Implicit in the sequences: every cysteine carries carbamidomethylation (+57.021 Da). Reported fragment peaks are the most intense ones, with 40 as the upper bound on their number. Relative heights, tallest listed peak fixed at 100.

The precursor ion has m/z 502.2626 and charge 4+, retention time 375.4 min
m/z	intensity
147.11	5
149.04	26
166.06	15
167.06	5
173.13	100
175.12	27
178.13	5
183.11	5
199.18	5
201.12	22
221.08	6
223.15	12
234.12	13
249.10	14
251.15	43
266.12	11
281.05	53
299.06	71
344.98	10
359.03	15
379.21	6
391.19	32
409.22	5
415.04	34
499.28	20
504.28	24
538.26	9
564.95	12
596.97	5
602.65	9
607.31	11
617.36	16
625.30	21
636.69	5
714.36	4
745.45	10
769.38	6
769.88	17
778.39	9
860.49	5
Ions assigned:
mz,ion
173.13,a2
175.12,y1
183.11,b2-H2O
201.12,b2
223.15,int LH-CO
251.15,int LH
266.12,int HQ
379.21,int LHQ
391.19,y3
499.28,y8++
504.28,y4
564.95,y14+++
602.65,y15+++
607.31,y10++
617.36,y5
714.36,y12++
745.45,y6
769.38,y13-H2O++
769.88,y13-NH3++
778.39,y13++
860.49,y7
Proposed sequence: SLLHQVDTDHDKIISER [99%]
PTMs: none
Formula: C85H140N26O30
Calculated mass: 2005.0229 Da
Error: -0.8 ppm
Cleavages seen: 12 of 16
From protein: Reticulocalbin-3 (TRIADDRAFT_37183, B3RNM3)
Residues: 84-100
Measured neutral mass: 2005.021 Da

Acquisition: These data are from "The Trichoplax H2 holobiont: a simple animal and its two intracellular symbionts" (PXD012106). Sample organism: Trichoplax sp. H2. Experimental condition: material: whole animals. Peptides were generated by digestion with trypsin. Instrument: Q Exactive; fragmentation: HCD.